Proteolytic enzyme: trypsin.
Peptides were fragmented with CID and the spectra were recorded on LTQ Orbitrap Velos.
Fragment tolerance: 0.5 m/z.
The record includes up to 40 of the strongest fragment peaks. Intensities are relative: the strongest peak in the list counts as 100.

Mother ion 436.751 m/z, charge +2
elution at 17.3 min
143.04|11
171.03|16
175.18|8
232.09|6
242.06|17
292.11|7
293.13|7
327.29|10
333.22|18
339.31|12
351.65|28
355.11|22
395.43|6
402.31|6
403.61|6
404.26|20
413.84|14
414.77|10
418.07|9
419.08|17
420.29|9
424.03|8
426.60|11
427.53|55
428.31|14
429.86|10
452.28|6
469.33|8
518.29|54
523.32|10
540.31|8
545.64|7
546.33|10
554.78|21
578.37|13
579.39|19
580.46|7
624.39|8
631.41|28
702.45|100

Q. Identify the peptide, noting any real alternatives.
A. AVALNATGR
Match probability: 0.99

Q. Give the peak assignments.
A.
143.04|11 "?"
171.03|16 "b2"
175.18|8 "y1"
232.09|6 "y2"
242.06|17 "b3"
292.11|7 "?"
293.13|7 "?"
327.29|10 "a4"
333.22|18 "y3"
339.31|12 "?"
351.65|28 "?"
355.11|22 "b4"
395.43|6 "?"
402.31|6 "?"
403.61|6 "?"
404.26|20 "y4"
413.84|14 "?"
414.77|10 "?"
418.07|9 "?"
419.08|17 "?"
420.29|9 "?"
424.03|8 "?"
426.60|11 "?"
427.53|55 "prec-H2O^2"
428.31|14 "?"
429.86|10 "?"
452.28|6 "b5-NH3"
469.33|8 "b5"
518.29|54 "y5"
523.32|10 "b6-NH3"
540.31|8 "b6"
545.64|7 "?"
546.33|10 "?"
554.78|21 "?"
578.37|13 "?"
579.39|19 "?"
580.46|7 "?"
624.39|8 "b7-NH3"
631.41|28 "y6"
702.45|100 "y7"

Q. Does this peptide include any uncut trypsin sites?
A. No site was missed.